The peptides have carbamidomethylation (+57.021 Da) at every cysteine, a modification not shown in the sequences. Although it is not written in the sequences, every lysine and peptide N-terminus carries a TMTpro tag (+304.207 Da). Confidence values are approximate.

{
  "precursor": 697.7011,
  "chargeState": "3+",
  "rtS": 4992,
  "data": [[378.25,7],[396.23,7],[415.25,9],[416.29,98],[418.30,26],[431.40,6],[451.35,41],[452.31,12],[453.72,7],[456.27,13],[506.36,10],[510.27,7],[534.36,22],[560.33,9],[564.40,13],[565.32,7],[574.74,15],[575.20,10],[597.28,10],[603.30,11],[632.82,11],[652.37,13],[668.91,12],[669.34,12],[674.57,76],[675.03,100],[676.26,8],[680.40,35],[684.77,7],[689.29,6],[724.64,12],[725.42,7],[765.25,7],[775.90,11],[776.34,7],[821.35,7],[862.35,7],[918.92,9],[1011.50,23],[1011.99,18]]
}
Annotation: {"451.35": "y1 +K", "564.40": "y2 +I", "724.64": "y3 +C", "603.30": "b8 2+", "452.31": "y1 isotope", "565.32": "y2 isotope"}
Peptide call: EIELGNEDYCIK
P(correct): 90%
Elemental formula: C79[13C]14H149N17[15N]4O30S | Precursor mass error: -1.7 ppm | Matched intensity: 13% | Bond coverage: 4 of 11 | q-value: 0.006 | Neutral mass: 2090.081 Da | Residues whose order the peaks leave open: E1-D8

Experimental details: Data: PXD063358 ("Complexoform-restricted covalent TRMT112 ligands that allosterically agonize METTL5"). Organism of origin: Homo sapiens. Sample details: strain: Ramos; material: cells; extract: streptavidin enrichment of probe-labelled proteins (protein-directed ABPP); method: TMT multiplex, MS3, Orbitrap; multiplexed conditions: DMSO or competitors FWG-1A, FWG-1B, FWG-2A, FWG-2B (50 µM, 3 h) followed by alkyne probes FWG-3A, FWG-3B, FWG-4A, FWG-4B (10 µM, 1 h); fraction: 05. Protease used: trypsin. Fragmentation by CID. Fragment masses are of low resolution, good to about 0.5 m/z.